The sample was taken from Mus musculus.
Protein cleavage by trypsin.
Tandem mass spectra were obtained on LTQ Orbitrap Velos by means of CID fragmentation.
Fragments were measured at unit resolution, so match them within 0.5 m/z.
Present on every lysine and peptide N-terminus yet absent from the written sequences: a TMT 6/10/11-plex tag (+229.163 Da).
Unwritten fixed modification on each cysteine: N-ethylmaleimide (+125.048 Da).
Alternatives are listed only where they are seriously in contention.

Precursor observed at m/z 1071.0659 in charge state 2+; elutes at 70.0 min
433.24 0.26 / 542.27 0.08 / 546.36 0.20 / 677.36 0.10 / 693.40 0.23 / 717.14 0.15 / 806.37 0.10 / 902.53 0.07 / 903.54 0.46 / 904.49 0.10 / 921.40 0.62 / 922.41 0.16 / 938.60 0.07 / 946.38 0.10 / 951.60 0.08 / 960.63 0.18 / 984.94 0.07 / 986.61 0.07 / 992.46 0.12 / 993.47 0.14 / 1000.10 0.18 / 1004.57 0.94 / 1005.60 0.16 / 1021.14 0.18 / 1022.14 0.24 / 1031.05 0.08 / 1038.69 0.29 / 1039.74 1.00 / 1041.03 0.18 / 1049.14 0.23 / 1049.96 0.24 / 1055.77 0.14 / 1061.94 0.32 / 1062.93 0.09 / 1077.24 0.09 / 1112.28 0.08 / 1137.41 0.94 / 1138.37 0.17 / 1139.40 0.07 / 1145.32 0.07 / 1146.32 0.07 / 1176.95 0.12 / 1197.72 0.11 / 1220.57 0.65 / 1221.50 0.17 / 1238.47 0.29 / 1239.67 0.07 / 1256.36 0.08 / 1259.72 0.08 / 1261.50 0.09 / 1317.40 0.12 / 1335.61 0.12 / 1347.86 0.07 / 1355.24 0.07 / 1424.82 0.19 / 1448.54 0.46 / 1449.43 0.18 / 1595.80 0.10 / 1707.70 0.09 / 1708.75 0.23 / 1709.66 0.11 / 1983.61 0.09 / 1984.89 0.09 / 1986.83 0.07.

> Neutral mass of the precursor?
(m/z − 1.00728) × 2 = 2140.117 Da.

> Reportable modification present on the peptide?
No, there is none to report.

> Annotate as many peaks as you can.
433.24 y2; 546.36 y3; 693.40 y4; 903.54 y6; 1004.57 y7; 1220.57 y9; 1707.70 y13; 677.36 b4; 806.37 b5; 921.40 b6; 1137.41 b8; 1238.47 b9; 1448.54 b11; 1595.80 b12; 1708.75 b13; 986.61 y7-H2O; 1335.61 y10 or b10; 1061.94 precursor-H2O 2+; 904.49 y6 M+1; 922.41 b6 M+1; 1005.60 y7 M+1; 1138.37 b8 M+1; 1449.43 b11 M+1; 1709.66 b13 M+1

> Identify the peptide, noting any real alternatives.
GFNEEDTDTPLFIGK (0.99)

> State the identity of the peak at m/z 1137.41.
The m/z 1137.41 peak is b8, meaning the first 8 residues (GFNEEDTD), charge 1+.

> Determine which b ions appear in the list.
b4, b5, b6, b8, b9, b11, b12 and b13.

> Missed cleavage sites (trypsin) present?
Zero.